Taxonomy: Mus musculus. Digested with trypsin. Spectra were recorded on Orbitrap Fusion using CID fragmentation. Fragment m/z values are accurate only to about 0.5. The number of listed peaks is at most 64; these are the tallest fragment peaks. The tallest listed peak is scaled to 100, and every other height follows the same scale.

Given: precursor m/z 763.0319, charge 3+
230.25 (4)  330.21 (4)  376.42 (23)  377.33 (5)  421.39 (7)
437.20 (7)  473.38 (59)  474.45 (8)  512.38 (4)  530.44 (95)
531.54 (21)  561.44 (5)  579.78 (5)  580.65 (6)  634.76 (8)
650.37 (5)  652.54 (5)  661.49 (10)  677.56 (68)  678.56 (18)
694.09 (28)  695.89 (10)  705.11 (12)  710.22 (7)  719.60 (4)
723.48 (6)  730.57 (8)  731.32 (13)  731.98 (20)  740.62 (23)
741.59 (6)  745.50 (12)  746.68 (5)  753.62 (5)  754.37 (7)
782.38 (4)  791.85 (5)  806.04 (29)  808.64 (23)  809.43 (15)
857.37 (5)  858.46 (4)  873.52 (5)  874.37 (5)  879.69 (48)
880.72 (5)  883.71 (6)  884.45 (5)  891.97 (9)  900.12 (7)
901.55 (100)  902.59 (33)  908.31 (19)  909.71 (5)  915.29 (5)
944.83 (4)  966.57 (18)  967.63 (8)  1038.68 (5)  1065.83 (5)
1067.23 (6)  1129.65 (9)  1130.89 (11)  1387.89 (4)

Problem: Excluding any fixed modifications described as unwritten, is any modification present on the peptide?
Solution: Yes, the peptide is modified: a TMT 6/10/11-plex tag on the N-terminus, carbamidomethylation on C3, carbamidomethylation on C7 and a TMT 6/10/11-plex tag on K15.

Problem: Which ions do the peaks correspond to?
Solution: 376.42 = y1, 377.33 = y1 13C, 473.38 = y2, 474.45 = y2 13C, 512.38 = y3-H2O, 530.44 = y3, 531.54 = y3 13C, 579.78 = b7(2+), 650.37 = b3, 661.49 = b8(2+), 677.56 = y4, 678.56 = y4 13C, 694.09 = y10(2+), 695.89 = b9-H2O(2+), 705.11 = b9(2+), 731.32 = b10-H2O(2+), 740.62 = b10(2+), 806.04 = b11(2+), 808.64 = y5, 879.69 = y6 or b12(2+), 884.45 = b5-NH3, 901.55 = b5, 902.59 = b5 13C, 908.31 = b13(2+), 966.57 = y7, 967.63 = y7 13C, 1129.65 = y8

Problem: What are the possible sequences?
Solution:
1. (tmt)-PYC(cam)NHPC(cam)YSAMFGPK(tmt) (near certain, 99%)